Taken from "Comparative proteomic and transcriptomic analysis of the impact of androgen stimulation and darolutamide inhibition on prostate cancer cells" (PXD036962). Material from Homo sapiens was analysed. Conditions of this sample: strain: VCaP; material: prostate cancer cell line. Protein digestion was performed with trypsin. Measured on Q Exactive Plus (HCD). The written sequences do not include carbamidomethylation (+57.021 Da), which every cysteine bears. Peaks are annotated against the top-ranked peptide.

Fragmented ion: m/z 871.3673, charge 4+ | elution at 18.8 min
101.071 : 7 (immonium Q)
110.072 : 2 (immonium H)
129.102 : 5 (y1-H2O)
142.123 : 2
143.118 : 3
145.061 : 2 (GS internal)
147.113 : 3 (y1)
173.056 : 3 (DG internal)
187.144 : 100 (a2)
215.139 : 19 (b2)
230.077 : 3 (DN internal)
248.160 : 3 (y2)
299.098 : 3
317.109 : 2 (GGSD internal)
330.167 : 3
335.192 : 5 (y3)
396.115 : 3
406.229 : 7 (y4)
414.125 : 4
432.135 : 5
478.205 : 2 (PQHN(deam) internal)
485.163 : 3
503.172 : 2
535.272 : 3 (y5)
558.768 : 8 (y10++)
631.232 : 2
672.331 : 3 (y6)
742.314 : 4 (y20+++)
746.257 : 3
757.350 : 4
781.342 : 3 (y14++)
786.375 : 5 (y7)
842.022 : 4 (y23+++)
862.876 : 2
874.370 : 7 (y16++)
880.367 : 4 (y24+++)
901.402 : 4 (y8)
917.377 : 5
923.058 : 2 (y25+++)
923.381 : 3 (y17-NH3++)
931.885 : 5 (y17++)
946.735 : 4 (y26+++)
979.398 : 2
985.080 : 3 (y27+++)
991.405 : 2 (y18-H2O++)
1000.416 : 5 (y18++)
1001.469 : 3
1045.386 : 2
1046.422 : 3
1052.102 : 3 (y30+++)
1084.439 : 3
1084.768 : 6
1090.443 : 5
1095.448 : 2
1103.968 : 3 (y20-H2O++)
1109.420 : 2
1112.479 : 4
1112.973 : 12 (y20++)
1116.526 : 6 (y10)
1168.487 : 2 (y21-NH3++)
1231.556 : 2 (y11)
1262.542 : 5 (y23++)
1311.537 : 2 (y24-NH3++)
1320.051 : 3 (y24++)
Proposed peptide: TLNGGSDAQDGNQPQHN(deam)GESNEDSKDNHEASTK (confident, 98%)
Molecular formula: C135H208N46O63
Precursor mass error: -2.4 ppm
Bond coverage: 22 of 32
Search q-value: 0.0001
Precursor neutral mass: 3481.440 Da
Order not shown by the fragments: T1-L2, G4-S6, G11-Q13, P14-Q15, G18-E19, S20-E22, S24-K25